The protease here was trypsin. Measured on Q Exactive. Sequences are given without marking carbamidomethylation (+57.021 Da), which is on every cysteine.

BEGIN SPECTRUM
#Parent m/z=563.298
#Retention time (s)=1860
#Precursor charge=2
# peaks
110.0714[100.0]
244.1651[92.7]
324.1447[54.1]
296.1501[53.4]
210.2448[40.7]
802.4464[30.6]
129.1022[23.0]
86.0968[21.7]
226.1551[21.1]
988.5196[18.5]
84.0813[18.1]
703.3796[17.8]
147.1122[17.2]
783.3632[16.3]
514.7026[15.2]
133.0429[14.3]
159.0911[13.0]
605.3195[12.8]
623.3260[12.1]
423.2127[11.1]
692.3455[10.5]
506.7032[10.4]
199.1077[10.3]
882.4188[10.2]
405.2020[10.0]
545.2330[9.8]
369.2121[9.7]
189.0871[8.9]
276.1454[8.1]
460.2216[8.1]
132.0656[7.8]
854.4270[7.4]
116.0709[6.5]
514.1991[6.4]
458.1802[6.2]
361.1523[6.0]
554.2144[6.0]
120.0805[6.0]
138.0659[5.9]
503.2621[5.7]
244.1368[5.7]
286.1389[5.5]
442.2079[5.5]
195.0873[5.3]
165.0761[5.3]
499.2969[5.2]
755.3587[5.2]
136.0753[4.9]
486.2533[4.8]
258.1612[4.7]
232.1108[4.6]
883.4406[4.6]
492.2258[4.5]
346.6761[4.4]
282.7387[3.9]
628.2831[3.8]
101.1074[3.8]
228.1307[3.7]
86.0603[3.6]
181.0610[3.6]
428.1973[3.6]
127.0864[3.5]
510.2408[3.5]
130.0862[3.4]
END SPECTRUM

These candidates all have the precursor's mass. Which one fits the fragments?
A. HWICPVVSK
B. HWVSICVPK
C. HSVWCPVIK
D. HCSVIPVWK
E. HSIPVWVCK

Option B. Count of matched b and y ions: 4 for A, 12 for B, 3 for C, 2 for D and 2 for E.

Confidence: 99%
Matched peaks: y1 = 147.1122; y2 = 244.1651; y4 = 503.2621; y6 = 703.3796; y7 = 802.4464; y8 = 988.5196; b2 = 324.1447; b3 = 423.2127; b4 = 510.2408; b5 = 623.3260; b6 = 783.3632; b7 = 882.4188; y1-H2O = 129.1022; y1-NH3 = 130.0862; y2-H2O = 226.1551; y8-NH3^2+ = 486.2533; b3-H2O = 405.2020; b5-H2O = 605.3195; a2 = 296.1501; a6 = 755.3587; a7 = 854.4270; internal-SIC = 361.1523; internal-VSIC = 460.2216; imm K-NH3 = 84.0813; imm L/I = 86.0968; imm K = 101.1074; imm H = 110.0714; imm C(cam) = 133.0429; imm W = 159.0911